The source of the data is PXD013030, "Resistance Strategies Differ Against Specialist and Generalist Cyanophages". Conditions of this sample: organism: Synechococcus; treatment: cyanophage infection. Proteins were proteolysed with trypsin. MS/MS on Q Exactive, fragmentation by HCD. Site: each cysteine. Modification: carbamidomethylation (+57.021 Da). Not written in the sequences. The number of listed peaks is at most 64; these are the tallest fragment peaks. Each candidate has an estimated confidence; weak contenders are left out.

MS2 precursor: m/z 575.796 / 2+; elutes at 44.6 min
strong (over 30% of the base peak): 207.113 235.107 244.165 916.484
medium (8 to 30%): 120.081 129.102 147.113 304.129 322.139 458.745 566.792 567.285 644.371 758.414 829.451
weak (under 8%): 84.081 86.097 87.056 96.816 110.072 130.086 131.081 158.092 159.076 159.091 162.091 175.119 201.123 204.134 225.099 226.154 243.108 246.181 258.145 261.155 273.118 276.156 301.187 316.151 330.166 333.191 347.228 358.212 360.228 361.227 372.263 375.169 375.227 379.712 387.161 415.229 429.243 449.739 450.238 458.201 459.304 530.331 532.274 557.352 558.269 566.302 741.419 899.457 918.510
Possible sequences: {"SFSANNASKPK": "99%"}
Chemical formula: C49H79N15O17 | Theoretical neutral mass: 1149.5778 Da | Matched intensity: 76%
Identified fragments:
m/z 84.081: Imm-K-NH3
m/z 87.056: Imm-N
m/z 120.081: Imm-F
m/z 129.102: y1-H2O
m/z 130.086: y1-NH3
m/z 131.081: internal SA-CO
m/z 147.113: y1
m/z 159.076: internal SA
m/z 207.113: a2
m/z 226.154: y2-H2O
m/z 235.107: b2
m/z 244.165: y2
m/z 273.118: internal SAN
m/z 304.129: b3-H2O
m/z 322.139: b3
m/z 372.263: y3
m/z 375.169: b4-H2O
m/z 379.712: y7^2
m/z 387.161: internal SANN
m/z 415.229: y8^2
m/z 449.739: y9-H2O^2
m/z 450.238: y9-H2O^2+i
m/z 458.745: y9^2
m/z 530.331: y5
m/z 532.274: y10^2
m/z 566.792: precursor-H2O^2
m/z 567.285: precursor-NH3^2
m/z 644.371: y6
m/z 758.414: y7
m/z 829.451: y8
m/z 899.457: y9-NH3
m/z 916.484: y9